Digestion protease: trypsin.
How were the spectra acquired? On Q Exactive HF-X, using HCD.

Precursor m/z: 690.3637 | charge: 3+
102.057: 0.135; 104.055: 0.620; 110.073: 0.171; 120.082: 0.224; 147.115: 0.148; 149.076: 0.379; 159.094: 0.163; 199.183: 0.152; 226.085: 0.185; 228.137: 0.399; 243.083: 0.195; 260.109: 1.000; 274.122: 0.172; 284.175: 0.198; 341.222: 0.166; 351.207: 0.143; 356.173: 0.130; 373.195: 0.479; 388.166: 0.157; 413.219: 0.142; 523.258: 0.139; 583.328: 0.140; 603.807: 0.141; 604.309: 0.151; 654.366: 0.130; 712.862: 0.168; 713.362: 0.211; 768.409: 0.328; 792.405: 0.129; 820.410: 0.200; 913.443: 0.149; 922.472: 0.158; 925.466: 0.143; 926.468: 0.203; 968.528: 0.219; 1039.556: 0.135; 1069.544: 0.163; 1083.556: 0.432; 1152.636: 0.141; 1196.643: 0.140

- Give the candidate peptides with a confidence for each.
  MQLISWNIDSINAAVEHK
Probability correct: 0.99
Runners-up: none

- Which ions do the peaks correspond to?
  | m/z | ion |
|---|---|
| 147.115 | y1 |
| 284.175 | y2 |
| 413.219 | y3 |
| 583.328 | y5 |
| 654.366 | y6 |
| 768.409 | y7 |
| 968.528 | y9 |
| 1083.556 | y10 |
| 1196.643 | y11 |
| 792.405 | y14++ |
| 260.109 | b2 |
| 373.195 | b3 |
| 243.083 | b2-NH3 |
| 228.137 | int NI |
| 274.122 | int SW |
| 388.166 | int SWN |
| 102.057 | imm(E) |
| 104.055 | imm(M) |
| 110.073 | imm(H) |
| 159.094 | imm(W) |

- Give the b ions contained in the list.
  b2 and b3.

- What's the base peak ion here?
  m/z 260.109 = b2; the first 2 residues (MQ), charge 1+.

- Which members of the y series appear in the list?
  y1, y2, y3, y5, y6, y7, y9, y10, y11 and y14.

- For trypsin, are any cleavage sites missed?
  It has none.